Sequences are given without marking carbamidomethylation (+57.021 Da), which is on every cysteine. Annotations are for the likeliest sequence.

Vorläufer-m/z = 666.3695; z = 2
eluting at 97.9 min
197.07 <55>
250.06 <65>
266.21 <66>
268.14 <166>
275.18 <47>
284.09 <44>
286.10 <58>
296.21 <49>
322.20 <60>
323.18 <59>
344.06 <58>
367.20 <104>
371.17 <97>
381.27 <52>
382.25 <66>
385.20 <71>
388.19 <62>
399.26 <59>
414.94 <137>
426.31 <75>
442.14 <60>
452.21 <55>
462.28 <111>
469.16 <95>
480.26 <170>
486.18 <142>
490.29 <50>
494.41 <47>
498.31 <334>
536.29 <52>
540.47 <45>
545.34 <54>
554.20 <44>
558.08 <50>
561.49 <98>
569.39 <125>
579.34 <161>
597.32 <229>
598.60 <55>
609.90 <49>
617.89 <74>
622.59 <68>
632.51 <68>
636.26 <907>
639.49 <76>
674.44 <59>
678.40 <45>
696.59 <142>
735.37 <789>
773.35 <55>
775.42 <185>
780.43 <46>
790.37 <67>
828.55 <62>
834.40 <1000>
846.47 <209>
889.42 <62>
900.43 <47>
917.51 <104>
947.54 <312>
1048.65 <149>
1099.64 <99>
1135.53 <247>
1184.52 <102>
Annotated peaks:
  452.21 y4
  636.26 y6 +PS
  735.37 y7 +V
  834.40 y8 +V
  947.54 y9 +L
  1048.65 y10 +T
  1135.53 y11 +S
  197.07 b2 +VP
  284.09 b3 +S
  385.20 b4 +T
  498.31 b5 +L
  597.32 b6 +V
  266.21 b3-H2O
  367.20 b4-H2O
  480.26 b5-H2O
  579.34 b6-H2O
  678.40 b7-H2O
  775.42 b8-H2O
  569.39 a6
Peptide: VPSTLVVPSSMSK
Assignment confidence: near certain
Elemental formula: C58H102N14O19S; Precursor error: +5.9 ppm; Share of listed intensity explained: 60%; Bonds covered: 7 of 12; Stretches of unproven order: V1-P2, P8-S9, S10-K13

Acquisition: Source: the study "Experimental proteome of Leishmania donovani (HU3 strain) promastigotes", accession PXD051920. Organism: Leishmania donovani. Recorded for this sample: strain: HU3; material: promastigote cells; time: mid-logarithmic growth phase; medium: RPMI with 10% fetal bovine serum and hemin. The proteins had been digested by trypsin. The mass spectrometer used for acquisition was LTQ Orbitrap Velos. The fragment scans are low resolution (about ±0.5 m/z).